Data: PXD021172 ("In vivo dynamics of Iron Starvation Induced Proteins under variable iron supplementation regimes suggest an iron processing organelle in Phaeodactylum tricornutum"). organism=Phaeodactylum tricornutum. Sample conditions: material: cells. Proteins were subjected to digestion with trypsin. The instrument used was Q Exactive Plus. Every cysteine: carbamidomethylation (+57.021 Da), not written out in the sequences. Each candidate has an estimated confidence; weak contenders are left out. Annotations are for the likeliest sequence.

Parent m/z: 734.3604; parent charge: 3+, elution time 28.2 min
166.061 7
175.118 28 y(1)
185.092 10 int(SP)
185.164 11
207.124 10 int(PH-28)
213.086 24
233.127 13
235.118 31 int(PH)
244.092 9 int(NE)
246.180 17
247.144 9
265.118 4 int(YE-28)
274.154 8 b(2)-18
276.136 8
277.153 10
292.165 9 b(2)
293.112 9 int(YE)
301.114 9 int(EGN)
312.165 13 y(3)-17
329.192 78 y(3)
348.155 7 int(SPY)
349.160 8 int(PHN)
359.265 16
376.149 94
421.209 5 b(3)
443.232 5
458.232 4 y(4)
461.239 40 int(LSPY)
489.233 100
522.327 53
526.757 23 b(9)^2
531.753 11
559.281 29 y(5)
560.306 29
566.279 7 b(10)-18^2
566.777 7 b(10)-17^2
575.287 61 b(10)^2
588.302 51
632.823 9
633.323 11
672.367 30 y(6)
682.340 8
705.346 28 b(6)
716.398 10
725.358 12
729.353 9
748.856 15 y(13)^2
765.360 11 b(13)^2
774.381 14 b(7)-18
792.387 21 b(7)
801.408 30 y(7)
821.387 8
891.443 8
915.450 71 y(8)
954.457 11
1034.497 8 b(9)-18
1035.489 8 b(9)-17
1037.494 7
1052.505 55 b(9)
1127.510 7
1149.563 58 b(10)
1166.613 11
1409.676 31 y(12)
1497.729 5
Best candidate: KYEGNLSPYPHNEITEPGR
Probability correct: 99%
Molecular formula: C97H145N27O32; Intensity explained: 58%; Organism: Phaeodactylum tricornutum